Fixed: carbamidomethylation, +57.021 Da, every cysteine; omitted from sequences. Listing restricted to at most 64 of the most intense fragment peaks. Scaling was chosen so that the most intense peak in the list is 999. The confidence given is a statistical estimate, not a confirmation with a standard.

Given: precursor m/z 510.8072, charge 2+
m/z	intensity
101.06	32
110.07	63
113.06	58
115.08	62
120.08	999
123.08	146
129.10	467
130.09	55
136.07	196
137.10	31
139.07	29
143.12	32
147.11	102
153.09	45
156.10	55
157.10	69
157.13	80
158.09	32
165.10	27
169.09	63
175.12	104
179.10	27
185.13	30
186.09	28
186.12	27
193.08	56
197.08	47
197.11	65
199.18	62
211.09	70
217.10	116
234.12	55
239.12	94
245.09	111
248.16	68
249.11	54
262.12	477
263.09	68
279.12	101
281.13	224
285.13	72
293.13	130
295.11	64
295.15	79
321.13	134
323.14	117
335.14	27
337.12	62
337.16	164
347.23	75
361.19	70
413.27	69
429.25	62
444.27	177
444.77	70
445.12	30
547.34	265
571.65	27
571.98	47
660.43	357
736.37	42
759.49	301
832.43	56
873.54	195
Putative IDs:
#1 FNVLK(+72.02)VTK | 0.75
#2 anything else | 0.25
Measured neutral mass: 1019.600 Da
Annotated peaks: 147.11 [y1+ +K] | 248.16 [y2+ +T] | 347.23 [y3+ +V] | 547.34 [y4+ +K(+72.02)] | 660.43 [y5+ +L] | 759.49 [y6+ +V] | 873.54 [y7+ +N] | 262.12 [b2+ +FN] | 361.19 [b3+ +V] | 129.10 [y1-H2O+] | 130.09 [y1-NH3+] | 245.09 [b2-NH3+] | 234.12 [a2+] | 413.27 [int VLK(+72.02)] | 120.08 [imm. F]

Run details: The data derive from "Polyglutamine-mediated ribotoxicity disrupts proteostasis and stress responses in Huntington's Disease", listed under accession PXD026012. Species in the dataset: Homo sapiens and Mus musculus. The sample: method: HCD, Orbitrap MS/MS peak list (MaxQuant). The protease used was trypsin. Fragments with a clear isotope pattern were recalculated as singly charged ions.